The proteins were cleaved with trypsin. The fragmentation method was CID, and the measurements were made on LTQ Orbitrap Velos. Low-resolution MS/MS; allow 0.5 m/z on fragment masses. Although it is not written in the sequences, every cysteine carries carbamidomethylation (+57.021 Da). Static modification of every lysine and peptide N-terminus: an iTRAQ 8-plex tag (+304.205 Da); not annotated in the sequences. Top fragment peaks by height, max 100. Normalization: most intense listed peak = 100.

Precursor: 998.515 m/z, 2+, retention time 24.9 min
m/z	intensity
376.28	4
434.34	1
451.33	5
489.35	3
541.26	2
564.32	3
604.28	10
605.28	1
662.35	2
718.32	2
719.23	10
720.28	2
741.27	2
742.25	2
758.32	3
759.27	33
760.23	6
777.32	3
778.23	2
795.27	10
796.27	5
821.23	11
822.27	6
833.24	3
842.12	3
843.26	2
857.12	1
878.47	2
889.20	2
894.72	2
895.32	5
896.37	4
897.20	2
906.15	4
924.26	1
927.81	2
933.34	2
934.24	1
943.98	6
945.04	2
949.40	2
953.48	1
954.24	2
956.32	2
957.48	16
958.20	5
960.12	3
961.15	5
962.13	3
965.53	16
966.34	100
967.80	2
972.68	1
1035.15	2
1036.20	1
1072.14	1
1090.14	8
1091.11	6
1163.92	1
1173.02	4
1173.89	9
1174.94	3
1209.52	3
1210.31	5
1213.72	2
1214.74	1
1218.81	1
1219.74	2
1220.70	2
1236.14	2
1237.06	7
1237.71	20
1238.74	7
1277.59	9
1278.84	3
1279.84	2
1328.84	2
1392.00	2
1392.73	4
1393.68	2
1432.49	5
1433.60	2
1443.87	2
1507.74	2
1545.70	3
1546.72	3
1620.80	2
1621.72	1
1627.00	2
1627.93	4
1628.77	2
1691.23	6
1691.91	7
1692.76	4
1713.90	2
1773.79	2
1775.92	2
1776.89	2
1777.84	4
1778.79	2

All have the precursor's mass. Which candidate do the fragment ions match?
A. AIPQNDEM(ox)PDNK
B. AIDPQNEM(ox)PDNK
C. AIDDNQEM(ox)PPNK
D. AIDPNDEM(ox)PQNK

Answer: C

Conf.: very strong
Annotation:
376.28	b1
451.33	y1
489.35	b2
604.28	b3
605.28	b3 13C
662.35	y3
719.23	b4
720.28	b4 13C
759.27	y4
760.23	y4 13C
833.24	b5
933.34	a6
1209.52	a8
1237.71	b8
1238.74	b8 13C
1277.59	y8
1392.73	y9
1393.68	y9 13C
1507.74	y10
1545.70	b11
1546.72	b11 13C
1620.80	y11
1621.72	y11 13C